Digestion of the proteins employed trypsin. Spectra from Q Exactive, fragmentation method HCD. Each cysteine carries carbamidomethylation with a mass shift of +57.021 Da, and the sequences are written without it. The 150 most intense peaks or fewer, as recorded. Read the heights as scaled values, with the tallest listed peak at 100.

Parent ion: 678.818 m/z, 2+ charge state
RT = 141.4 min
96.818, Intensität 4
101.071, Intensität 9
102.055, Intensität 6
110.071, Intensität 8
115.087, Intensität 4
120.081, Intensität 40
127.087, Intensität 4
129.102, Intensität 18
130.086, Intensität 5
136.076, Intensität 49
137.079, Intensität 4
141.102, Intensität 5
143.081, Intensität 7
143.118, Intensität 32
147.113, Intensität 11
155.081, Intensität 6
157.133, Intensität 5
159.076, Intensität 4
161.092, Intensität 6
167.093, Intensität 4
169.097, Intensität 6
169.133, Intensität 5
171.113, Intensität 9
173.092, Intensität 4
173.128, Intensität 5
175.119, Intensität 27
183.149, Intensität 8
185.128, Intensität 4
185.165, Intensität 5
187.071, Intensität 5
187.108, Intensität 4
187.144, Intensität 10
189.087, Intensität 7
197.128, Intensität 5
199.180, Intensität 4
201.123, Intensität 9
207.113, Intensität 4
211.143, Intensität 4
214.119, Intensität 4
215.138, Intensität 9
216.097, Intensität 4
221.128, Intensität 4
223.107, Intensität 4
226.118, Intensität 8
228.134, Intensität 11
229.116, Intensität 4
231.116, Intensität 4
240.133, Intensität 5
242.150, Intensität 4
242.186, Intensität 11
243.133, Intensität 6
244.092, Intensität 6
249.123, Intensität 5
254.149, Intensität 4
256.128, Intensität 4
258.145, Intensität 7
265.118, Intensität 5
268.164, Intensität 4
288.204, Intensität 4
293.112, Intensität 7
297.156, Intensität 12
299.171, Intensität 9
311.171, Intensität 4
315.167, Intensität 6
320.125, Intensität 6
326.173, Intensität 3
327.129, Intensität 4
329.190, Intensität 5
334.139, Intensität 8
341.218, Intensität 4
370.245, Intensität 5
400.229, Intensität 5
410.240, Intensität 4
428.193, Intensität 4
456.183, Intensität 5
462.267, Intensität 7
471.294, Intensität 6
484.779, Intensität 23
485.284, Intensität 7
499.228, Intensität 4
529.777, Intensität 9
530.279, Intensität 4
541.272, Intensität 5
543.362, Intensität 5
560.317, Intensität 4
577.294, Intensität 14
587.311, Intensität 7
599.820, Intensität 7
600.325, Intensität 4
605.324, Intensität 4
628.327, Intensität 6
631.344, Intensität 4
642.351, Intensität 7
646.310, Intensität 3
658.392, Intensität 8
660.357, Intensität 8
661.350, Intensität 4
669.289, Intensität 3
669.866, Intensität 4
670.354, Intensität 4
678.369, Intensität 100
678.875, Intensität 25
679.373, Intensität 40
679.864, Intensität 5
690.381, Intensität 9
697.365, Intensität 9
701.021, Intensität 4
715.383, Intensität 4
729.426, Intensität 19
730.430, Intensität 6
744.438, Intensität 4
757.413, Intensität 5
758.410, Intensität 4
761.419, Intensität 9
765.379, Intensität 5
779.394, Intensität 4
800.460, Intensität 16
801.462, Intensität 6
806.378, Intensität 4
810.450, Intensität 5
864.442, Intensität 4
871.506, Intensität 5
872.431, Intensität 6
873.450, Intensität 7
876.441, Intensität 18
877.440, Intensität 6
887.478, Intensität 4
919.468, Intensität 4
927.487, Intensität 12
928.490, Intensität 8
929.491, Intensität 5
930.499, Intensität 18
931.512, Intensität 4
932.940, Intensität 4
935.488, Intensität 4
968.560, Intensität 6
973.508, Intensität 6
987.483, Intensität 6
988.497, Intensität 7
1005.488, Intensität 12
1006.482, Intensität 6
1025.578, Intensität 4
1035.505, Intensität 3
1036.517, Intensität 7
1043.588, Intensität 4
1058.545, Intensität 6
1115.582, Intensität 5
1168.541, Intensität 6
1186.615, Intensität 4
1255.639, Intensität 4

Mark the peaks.
- y1, 175.119
- y4, 462.267
- y5, 577.294
- y6, 690.381
- y7, 761.419
- y8, 876.441
- y9, 1005.488
- y10, 1168.541
- b2, 189.087
- y9-H2O, 987.483
- b3-H2O, 334.139
- a2, 161.092
- immonium E, 102.055
- immonium Y, 136.076
- immonium Y M+1, 137.079
- y8 M+1, 877.440

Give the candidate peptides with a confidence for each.
TSYEDAIN[Deamidated]SLSR (prob. 99%)

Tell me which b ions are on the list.
b2.

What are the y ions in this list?
y1, y4, y5, y6, y7, y8, y9 and y10.

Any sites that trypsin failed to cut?
No, none.